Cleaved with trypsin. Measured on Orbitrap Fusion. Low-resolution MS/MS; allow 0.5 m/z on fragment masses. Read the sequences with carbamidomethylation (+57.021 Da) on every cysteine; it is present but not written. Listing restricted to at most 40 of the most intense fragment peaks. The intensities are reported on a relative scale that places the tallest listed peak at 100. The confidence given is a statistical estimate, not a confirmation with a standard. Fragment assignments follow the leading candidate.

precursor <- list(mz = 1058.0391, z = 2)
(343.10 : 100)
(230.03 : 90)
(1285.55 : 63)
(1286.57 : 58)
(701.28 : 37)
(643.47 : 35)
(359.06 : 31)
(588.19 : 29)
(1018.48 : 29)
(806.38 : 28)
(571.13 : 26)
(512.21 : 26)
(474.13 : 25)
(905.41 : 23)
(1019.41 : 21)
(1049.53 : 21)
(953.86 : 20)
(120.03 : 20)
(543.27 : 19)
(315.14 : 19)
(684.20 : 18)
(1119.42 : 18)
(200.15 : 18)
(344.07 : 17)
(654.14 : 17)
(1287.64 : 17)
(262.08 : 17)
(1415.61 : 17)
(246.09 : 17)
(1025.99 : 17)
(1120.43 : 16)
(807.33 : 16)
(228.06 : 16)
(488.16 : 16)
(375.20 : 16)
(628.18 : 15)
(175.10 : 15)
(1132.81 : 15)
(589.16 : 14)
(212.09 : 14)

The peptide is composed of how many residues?
18 residues.

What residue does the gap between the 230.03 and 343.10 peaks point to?
The step is 113.07; leucine or isoleucine (L/I) has residue mass 113.08 and matches it.

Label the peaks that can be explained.
y1 = 175.10, b2-H2O = 212.09, b2 = 230.03, a3 = 315.14, b3 = 343.10, y3 = 375.20, b4 = 474.13, y4 = 512.21, b5-NH3 = 571.13, b5 = 588.19, b5 13C = 589.16, y11^2 = 643.47, b6-NH3 = 684.20, b6 = 701.28, y6 = 806.38, y6 13C = 807.33, y7 = 905.41, y8 = 1018.48, y8 13C = 1019.41, y11 = 1285.55, y11 13C = 1286.57

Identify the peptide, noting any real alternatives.
DNIMNIEPGILVMYHSIR
Estimated probability: 99%
Close rivals: none

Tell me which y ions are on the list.
y1, y3, y4, y6, y7, y8 and y11.

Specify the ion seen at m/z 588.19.
That's b5 at m/z 588.19, in other words the first 5 residues (DNIMN), charge 1+.